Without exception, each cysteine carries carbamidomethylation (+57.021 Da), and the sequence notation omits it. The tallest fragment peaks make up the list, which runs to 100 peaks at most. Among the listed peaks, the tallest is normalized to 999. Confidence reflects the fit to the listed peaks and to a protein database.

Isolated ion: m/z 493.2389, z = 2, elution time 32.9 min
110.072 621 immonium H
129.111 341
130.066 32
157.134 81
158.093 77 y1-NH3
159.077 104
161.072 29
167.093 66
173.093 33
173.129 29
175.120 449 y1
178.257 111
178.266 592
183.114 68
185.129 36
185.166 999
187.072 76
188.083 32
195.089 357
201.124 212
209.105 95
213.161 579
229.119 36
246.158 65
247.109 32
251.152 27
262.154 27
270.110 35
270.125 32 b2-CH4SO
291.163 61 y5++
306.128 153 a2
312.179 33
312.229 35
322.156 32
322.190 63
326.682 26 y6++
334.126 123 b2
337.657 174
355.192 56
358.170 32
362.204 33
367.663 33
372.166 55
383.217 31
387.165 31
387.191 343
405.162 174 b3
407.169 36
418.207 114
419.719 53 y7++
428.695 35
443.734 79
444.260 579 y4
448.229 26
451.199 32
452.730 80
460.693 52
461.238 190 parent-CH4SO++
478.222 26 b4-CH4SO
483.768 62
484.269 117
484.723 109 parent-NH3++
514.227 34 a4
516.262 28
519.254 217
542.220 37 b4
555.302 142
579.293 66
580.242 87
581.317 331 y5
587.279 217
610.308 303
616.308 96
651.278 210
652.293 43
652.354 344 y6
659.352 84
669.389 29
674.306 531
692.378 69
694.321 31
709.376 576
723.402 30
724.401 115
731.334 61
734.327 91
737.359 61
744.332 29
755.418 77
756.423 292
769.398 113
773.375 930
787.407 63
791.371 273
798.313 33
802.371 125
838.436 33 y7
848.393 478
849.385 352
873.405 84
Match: M(ox)WAHPATR 0.98
Modifications: oxidation on M1
Monoisotopic mass: 984.4600 Da
Mass error: +3.3 ppm
Intensity explained: 23%
From protein: Coenzyme A biosynthesis bifunctional protein CoaBC (dfp, Q2KDC2)
Taxon: Rhizobium etli
Measured neutral mass: 984.463 Da

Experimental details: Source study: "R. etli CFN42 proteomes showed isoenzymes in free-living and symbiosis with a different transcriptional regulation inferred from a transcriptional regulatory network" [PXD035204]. Taxon: Rhizobium etli CFN 42. Sample details: strain: CFN42; material: bacteroids from root nodules; setting: symbiosis with Phaseolus vulgaris; time: 18 days post-inoculation. Protein cleavage by trypsin. The peptide ions were fragmented by HCD; the mass spectrometer was LTQ.